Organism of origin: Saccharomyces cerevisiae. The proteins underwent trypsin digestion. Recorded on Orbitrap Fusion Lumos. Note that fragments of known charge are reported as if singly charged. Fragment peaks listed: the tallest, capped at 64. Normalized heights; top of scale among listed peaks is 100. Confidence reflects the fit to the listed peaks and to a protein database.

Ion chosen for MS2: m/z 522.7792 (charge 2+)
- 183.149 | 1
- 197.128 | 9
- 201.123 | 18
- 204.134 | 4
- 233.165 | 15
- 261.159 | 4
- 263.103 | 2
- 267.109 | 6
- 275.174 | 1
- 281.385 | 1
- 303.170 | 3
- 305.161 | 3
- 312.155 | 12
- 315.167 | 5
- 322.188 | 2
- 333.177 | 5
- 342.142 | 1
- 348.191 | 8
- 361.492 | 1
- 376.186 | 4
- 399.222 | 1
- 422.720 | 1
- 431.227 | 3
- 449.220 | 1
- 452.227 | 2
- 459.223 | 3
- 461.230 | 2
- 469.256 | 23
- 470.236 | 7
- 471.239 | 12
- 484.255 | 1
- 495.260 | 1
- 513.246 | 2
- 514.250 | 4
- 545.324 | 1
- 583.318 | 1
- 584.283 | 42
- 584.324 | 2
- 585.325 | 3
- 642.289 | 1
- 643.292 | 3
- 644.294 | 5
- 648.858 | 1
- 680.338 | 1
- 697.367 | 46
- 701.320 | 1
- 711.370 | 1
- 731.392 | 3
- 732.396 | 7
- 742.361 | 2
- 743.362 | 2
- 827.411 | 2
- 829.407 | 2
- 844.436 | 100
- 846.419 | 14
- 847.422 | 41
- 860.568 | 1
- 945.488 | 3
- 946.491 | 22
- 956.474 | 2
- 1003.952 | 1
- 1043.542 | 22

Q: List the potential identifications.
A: SLFLDFFR - very strong

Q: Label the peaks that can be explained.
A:
  201.123 b2
  233.165 internal-LF-CO
  261.159 internal-LF
  263.103 internal-DF
  305.161 y2-NH3
  322.188 y2
  348.191 b3
  376.186 internal-FLD
  422.720 y6++
  452.227 y3-NH3
  469.256 y3
  584.283 y4
  680.338 y5-NH3
  697.367 y5
  827.411 y6-NH3
  844.436 y6

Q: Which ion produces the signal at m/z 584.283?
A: m/z: 584.283 | Ion: y4 | Description: the last 4 residues (DFFR), charge 1+

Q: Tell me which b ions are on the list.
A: b2 and b3.

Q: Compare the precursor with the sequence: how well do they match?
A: The calculated value is m/z 522.7793, and the resulting error is -0.2 ppm.